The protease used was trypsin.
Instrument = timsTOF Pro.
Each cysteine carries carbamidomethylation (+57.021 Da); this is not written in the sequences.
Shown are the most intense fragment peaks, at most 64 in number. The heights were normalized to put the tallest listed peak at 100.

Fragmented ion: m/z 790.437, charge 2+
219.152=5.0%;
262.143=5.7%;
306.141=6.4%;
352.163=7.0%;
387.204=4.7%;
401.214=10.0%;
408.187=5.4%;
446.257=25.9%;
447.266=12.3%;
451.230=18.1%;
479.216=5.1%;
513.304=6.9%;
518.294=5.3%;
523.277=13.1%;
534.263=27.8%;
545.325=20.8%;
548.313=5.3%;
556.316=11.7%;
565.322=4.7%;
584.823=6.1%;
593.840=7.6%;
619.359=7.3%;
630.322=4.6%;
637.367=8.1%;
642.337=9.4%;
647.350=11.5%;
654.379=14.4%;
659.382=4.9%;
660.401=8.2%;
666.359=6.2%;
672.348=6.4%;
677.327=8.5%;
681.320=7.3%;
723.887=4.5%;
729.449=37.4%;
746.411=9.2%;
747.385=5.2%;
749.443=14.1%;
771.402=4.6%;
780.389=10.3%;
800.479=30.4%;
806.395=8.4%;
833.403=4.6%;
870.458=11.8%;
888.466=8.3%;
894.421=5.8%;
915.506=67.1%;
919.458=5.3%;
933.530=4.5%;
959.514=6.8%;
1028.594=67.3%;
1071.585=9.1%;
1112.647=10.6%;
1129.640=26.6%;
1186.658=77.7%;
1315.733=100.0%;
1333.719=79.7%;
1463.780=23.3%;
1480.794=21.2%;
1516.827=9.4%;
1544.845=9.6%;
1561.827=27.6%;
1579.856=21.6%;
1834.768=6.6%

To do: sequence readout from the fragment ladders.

Precursor (2+) at m/z 790.437: neutral mass 1578.859 Da.

We read the y series from the C-terminus, starting from water plus a proton (19.018):
y? 446.257: +427.239 = unidentified residues
y? 545.325: +99.068 = V
y? 729.449: +184.124 = perhaps A + L/I (order unknown)
y? 800.479: +71.030 = A
y? 915.506: +115.027 = D
y? 1028.594: +113.088 = L/I
y? 1129.640: +101.046 = T
y? 1186.658: +57.018 = G
y? 1333.719: +147.061 = F
y? 1480.794: +147.075 = F
Subtracting the last y ion from MH+: 99.07 = V

From a start of one proton (1.007), the b ions read from the N-terminal end:
b? 451.230: +450.223 = unidentified residues
b? 780.389: +329.159 = unidentified residues

Sequence with mass gaps: VFFGTLDA(184.124 Da)V(427.239 Da). Any L could be I.

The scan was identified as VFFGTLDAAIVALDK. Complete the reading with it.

184.124 Da is AI, whose residues add up to 184.121.
427.239 Da is ALDK, whose residues add up to 427.243.
Whole peptide: calculated 1578.866 Da, measured 1578.859.

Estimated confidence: 0.99
Identified fragments: a2 at 219.152 | internal-FGT at 306.141 | internal-FFG at 352.163 | y4 at 446.257 | b4 at 451.230 | b5-H2O at 534.263 | y5 at 545.325 | y11-H2O++ at 556.316 | y11++ at 565.322 | y12-H2O++ at 584.823 | y12++ at 593.840 | b6-H2O at 647.350 | y7 at 729.449 | b7 at 780.389 | y8 at 800.479 | b8-H2O at 833.403 | y9 at 915.506 | y10 at 1028.594 | y11 at 1129.640 | y12 at 1186.658 | y13-H2O at 1315.733 | y13 at 1333.719 | y14-NH3 at 1463.780 | y14 at 1480.794 | precursor at 1579.856